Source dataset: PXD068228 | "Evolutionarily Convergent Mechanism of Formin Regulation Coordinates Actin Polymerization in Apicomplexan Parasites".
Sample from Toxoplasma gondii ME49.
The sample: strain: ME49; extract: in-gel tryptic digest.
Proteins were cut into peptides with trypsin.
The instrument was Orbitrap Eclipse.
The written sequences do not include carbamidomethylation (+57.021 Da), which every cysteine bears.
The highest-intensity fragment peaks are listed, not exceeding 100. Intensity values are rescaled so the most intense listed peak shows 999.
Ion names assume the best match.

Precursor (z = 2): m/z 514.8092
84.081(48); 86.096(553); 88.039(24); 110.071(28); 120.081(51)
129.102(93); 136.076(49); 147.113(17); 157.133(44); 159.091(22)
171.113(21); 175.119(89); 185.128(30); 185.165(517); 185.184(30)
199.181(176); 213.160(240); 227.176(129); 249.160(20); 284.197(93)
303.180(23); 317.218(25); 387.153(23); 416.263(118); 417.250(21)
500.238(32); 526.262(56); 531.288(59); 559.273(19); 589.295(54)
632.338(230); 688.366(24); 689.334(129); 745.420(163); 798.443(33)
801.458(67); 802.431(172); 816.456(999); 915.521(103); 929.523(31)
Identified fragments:
175.119  y1 +R
303.180  y2 +Q
416.263  y3 +L
531.288  y4 +D
632.338  y5 +T
745.420  y6 +L
816.456  y7 +A
915.521  y8 +V
213.160  b2 +LV
284.197  b3 +A
798.443  y7-H2O
185.165  a2
157.133  int(AL-CO)
171.113  int(VA)
185.128  int(AL)
86.096  Imm-L/I
88.039  Imm-D
What it could be:
  LVALTDLQR (99%)
Formula: C45H81N13O14 | Calculated monoisotopic mass: 1027.6026 Da | Explained intensity: 72% | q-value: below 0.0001 | Protein match: Transporter, major facilitator family protein (TGME49_316280, S8G252) | Position in protein: 447-455 | Organism: Toxoplasma gondii | Measured neutral mass: 1027.604 Da